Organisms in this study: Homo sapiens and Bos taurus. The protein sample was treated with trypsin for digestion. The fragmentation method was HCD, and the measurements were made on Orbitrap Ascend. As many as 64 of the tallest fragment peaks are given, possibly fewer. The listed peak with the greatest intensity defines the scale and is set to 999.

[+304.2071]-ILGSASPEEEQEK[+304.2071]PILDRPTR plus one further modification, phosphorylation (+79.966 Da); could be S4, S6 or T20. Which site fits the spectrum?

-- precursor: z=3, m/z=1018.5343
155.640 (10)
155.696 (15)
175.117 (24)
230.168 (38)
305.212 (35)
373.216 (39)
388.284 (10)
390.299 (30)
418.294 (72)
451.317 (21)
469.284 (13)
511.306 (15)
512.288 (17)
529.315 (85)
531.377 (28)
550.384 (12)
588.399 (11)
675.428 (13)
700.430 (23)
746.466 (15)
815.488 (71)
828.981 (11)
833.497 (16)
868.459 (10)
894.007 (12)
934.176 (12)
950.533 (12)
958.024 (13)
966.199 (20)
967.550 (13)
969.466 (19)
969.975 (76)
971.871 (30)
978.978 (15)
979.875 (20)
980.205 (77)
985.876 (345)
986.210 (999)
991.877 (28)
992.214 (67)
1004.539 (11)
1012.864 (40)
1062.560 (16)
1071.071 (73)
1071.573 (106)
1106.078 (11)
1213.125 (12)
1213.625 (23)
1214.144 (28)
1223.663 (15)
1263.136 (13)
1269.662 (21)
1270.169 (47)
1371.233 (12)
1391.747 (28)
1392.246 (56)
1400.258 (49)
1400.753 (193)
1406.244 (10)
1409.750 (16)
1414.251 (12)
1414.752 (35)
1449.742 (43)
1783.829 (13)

The evidence from b4 at 675.428 and b5 at 746.466 fits S6 and not S4. A fit to y3 at 373.216, y4 at 529.315 and y15++ at 1071.071 is obtained with S6 and not with T20. The peptide is [+304.2071]-ILGSAS[+79.9663]PEEEQEK[+304.2071]PILDRPTR, with the modification on S6.

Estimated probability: 0.99
Ion assignments: 175.117 = y1, 305.212 = tag ion, 373.216 = y3, 390.299 = a1, 418.294 = b1, 511.306 = y4-H2O, 512.288 = y4-NH3, 529.315 = y4, 531.377 = b2, 588.399 = b3, 675.428 = b4, 700.430 = y9++, 746.466 = b5, 815.488 = b6-H3PO4, 828.981 = y11++, 950.533 = y8-NH3, 958.024 = y13++, 967.550 = y8, 985.876 = parent-H3PO4+++, 986.210 = parent-H3PO4+++ 13C, 1012.864 = parent-NH3+++, 1062.560 = y15-NH3++, 1071.071 = y15++, 1071.573 = y15++ 13C, 1213.125 = y19-H3PO4++, 1213.625 = y19-H3PO4++ 13C, 1214.144 = b17-H3PO4++, 1263.136 = b17++, 1269.662 = y20-H3PO4++, 1270.169 = y20-H3PO4++ 13C